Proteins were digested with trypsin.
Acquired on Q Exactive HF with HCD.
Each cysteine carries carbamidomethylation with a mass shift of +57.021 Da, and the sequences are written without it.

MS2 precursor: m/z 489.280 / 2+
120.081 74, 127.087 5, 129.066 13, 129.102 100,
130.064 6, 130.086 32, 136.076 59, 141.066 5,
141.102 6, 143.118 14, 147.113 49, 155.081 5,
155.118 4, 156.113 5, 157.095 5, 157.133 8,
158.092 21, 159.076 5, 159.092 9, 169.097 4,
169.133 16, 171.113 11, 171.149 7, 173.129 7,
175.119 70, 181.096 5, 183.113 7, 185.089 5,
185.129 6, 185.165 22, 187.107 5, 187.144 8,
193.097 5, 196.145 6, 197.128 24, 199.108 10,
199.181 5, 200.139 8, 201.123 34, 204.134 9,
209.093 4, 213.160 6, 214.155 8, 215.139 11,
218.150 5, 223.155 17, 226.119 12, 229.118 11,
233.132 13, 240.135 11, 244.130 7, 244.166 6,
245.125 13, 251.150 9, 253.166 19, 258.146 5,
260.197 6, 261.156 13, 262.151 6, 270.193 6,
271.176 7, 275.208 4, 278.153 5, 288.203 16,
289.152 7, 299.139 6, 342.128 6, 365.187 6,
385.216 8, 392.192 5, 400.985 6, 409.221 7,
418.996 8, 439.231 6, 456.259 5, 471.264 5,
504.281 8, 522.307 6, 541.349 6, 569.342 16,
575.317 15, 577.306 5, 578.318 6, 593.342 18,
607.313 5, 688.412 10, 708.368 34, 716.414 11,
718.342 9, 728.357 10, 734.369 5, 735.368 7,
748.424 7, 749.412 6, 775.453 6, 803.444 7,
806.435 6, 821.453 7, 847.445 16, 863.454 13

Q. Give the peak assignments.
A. y1 +R at 175.119 | y2 +S at 262.151 | y3 +F at 409.221 | y4 +I at 522.307 | y5 +A at 593.342 | y6 +D at 708.368 | b2 +LR at 270.193 | b3 +D at 385.216 | b4 +A at 456.259 | b5 +I at 569.342 | b6 +F at 716.414 | b7 +S at 803.444 | y1-NH3 at 158.092 | y2-NH3 at 245.125 | y3-NH3 at 392.192 | y7-NH3 at 847.445 | b2-NH3 at 253.166 | b4-NH3 at 439.231 | a5 at 541.349 | a6 at 688.412 | a7 at 775.453 | Imm-F at 120.081

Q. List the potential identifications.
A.
* LRDAIFSR | near certain, 99%

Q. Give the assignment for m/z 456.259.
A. It is b4 at m/z 456.259: the first 4 residues (LRDA), charge 1+.

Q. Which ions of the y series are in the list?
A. y1, y2, y3, y4, y5 and y6.